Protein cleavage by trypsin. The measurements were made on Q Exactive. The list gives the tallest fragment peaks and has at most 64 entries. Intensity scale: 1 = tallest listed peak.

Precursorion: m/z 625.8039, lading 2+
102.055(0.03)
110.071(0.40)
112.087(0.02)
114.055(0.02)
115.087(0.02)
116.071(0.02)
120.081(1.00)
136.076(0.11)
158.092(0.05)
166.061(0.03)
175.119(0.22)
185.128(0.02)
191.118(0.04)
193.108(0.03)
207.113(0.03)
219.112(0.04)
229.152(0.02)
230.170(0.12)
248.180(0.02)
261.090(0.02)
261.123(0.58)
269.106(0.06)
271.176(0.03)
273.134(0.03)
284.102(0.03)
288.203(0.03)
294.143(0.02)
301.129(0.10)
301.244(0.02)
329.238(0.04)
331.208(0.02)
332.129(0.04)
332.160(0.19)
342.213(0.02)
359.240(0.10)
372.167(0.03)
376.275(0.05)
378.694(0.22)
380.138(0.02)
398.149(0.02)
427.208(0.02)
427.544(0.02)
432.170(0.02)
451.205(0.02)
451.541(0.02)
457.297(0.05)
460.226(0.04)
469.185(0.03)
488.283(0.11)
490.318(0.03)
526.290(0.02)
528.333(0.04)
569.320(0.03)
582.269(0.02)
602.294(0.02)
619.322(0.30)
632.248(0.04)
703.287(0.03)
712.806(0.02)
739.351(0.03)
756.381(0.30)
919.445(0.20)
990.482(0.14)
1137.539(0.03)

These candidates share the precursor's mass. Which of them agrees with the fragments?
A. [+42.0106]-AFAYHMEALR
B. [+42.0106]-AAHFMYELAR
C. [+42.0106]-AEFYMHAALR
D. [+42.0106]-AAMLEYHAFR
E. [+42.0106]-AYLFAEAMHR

Final answer: A, [+42.0106]-AFAYHMEALR.

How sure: secure
Identified fragments: 102.055 [immonium E], 110.071 [immonium H], 112.087 [immonium R-NH3], 114.055 [b1], 120.081 [immonium F], 136.076 [immonium Y], 158.092 [y1-NH3], 175.119 [y1], 185.128 [internal-AL], 191.118 [internal-FA-CO], 219.112 [internal-FA], 261.090 [internal-ME], 261.123 [b2], 269.106 [internal-HM], 271.176 [y2-NH3], 273.134 [internal-YH-CO], 288.203 [y2], 301.129 [internal-YH], 332.129 [internal-MEA], 332.160 [b3], 342.213 [y3-NH3], 359.240 [y3], 372.167 [internal-AYH], 378.694 [y6++], 380.138 [internal-HME-H2O], 398.149 [internal-HME], 432.170 [internal-YHM], 460.226 [y7++], 469.185 [internal-HMEA], 488.283 [y4], 602.294 [y5-NH3], 619.322 [y5], 739.351 [y6-NH3], 756.381 [y6], 919.445 [y7], 990.482 [y8], 1137.539 [y9]